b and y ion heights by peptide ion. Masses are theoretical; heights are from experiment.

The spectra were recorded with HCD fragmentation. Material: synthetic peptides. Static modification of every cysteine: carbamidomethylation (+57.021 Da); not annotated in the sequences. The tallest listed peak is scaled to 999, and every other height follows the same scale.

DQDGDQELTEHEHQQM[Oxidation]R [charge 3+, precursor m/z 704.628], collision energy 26
934.895 | 999 [y15^2+]
244.093 | 416 [b2]
877.382 | 411 [y14^2+]
662.807 | 154 [y10^2+]
791.357 | 150 [y12^2+]
727.328 | 142 [y11^2+]
699.276 | 140 [b12^2+]
606.265 | 138 [y9^2+]
359.120 | 122 [b3]
848.871 | 112 [y13^2+]
491.220 | 41 [y7^2+]
555.741 | 32 [y8^2+]
715.330 | 30 [y5]
531.168 | 28 [b5]
416.141 | 25 [b4]
578.271 | 20 [y4]
981.432 | 16 [y7]
844.373 | 15 [y6]
450.213 | 14 [y3]
175.119 | 14 [y1]
788.269 | 13 [b7]
659.227 | 9 [b6]
358.169 | 7 [y5^2+]
422.690 | 7 [y6^2+]
901.353 | 6 [b8]
1110.474 | 5 [y8]

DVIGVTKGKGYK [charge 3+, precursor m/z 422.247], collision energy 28
525.819 | 999 [y10^2+]
469.277 | 731 [y9^2+]
215.103 | 208 [b2]
781.457 | 167 [y7]
552.314 | 116 [y5]
391.232 | 106 [y7^2+]
440.766 | 85 [y8^2+]
937.547 | 80 [y9]
680.409 | 73 [y6]
147.113 | 70 [y1]
880.525 | 24 [y8]
367.198 | 22 [y3]
328.187 | 14 [b3]
310.176 | 11 [y2]
385.208 | 10 [b4]

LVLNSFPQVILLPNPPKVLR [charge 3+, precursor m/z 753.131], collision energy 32
920.568 | 999 [y8]
792.503 | 429 [y14^2+]
213.160 | 371 [b2]
1146.736 | 220 [y10]
1033.652 | 196 [y9]
709.472 | 176 [y6]
1259.820 | 139 [y11]
460.787 | 116 [y8^2+]
355.240 | 101 [y6^2+]
1584.000 | 86 [y14]
866.038 | 81 [y15^2+]
1023.117 | 72 [y18^2+]
1358.888 | 70 [y12]
966.575 | 69 [y17^2+]
909.554 | 61 [y16^2+]
899.499 | 60 [b8]
326.244 | 51 [b3]
679.948 | 41 [y12^2+]
440.287 | 40 [b4]
823.515 | 37 [y7]
175.119 | 36 [y1]
517.329 | 36 [y9^2+]
1486.947 | 29 [y13]
612.419 | 25 [y5]

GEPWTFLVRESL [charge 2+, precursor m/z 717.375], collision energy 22
624.343 | 999 [y10^2+]
964.546 | 86 [y8]
863.499 | 81 [y7]
504.278 | 75 [y4]
716.430 | 54 [y6]
603.346 | 52 [y5]
651.828 | 51 [b11^2+]
571.251 | 46 [b5]
1247.678 | 41 [y10]
930.472 | 36 [b8]
187.071 | 30 [b2]
831.404 | 27 [b7]
718.320 | 21 [b6]
1150.625 | 21 [y9]
1086.573 | 18 [b9]
470.203 | 17 [b4]
219.134 | 16 [y2]
1215.616 | 13 [b10]
608.311 | 13 [b10^2+]
348.177 | 10 [y3]
132.102 | 6 [y1]
688.864 | 5 [y11^2+]
543.790 | 4 [b9^2+]
1302.648 | 3 [b11]
575.816 | 1 [y9^2+]

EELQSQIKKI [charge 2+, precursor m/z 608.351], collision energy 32
259.092 | 999 [b2]
716.466 | 920 [y6]
260.197 | 886 [y2]
957.609 | 588 [y8]
844.525 | 496 [y7]
388.292 | 489 [y3]
501.376 | 259 [y4]

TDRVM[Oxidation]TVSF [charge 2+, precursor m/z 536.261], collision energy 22
819.403 | 999 [b7]
253.118 | 939 [y2]
906.435 | 317 [b8]
453.721 | 302 [b8^2+]
166.086 | 302 [y1]
410.205 | 165 [b7^2+]
720.334 | 128 [b6]
619.287 | 106 [b5]
360.671 | 48 [b6^2+]
453.234 | 32 [y4]
472.251 | 26 [b4]
352.187 | 21 [y3]
373.183 | 12 [b3]
855.439 | 11 [y7]
217.082 | 10 [b2]
600.270 | 8 [y5]

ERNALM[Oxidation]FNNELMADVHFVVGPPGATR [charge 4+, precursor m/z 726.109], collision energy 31
655.352 | 999 [y7]
777.398 | 753 [y15^2+]
833.940 | 745 [y16^2+]
754.421 | 703 [y8]
584.315 | 620 [b5]
731.350 | 596 [b6]
598.331 | 489 [y6]
618.277 | 484 [b10^2+]
711.878 | 484 [y14^2+]
853.489 | 454 [y9]
1000.557 | 332 [y10]
501.278 | 317 [y5]
569.312 | 303 [y11^2+]
898.462 | 264 [y17^2+]
366.179 | 260 [b6^2+]
175.119 | 253 [y1]
471.231 | 228 [b4]
955.483 | 209 [y18^2+]
1137.616 | 208 [y11]
299.669 | 169 [y6^2+]
878.419 | 162 [b7]
553.756 | 156 [b9^2+]
676.359 | 148 [y13^2+]
618.846 | 145 [y12^2+]
1012.505 | 137 [y19^2+]
292.661 | 121 [b5^2+]
992.462 | 105 [b8]
675.339 | 79 [y19^3+]
1106.505 | 79 [b9]
1351.712 | 71 [y13]
251.143 | 71 [y5^2+]
1235.547 | 70 [b10]
328.180 | 67 [y7^2+]
404.225 | 44 [y4]

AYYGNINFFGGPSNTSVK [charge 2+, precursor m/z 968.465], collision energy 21
1254.611 | 999 [y12]
846.432 | 982 [y9]
993.500 | 914 [y10]
851.415 | 788 [y16^2+]
682.320 | 484 [b6]
1140.568 | 414 [y11]
789.410 | 380 [y8]
943.431 | 289 [b8]
732.389 | 264 [y7]
769.884 | 243 [y15^2+]
1090.499 | 229 [b9]
147.113 | 227 [y1]
1367.695 | 180 [y13]
569.235 | 168 [b5]
796.362 | 164 [b7]
333.213 | 155 [y3]
235.108 | 147 [b2]
1538.760 | 118 [y15]
434.261 | 116 [y4]
1147.521 | 95 [b10]
246.181 | 86 [y2]
1481.738 | 82 [y14]
398.171 | 81 [b3]
455.193 | 69 [b4]
548.304 | 59 [y5]
1204.542 | 56 [b11]
1789.818 | 40 [b17]
1388.627 | 35 [b13]
1603.718 | 32 [b15]
1502.670 | 29 [b14]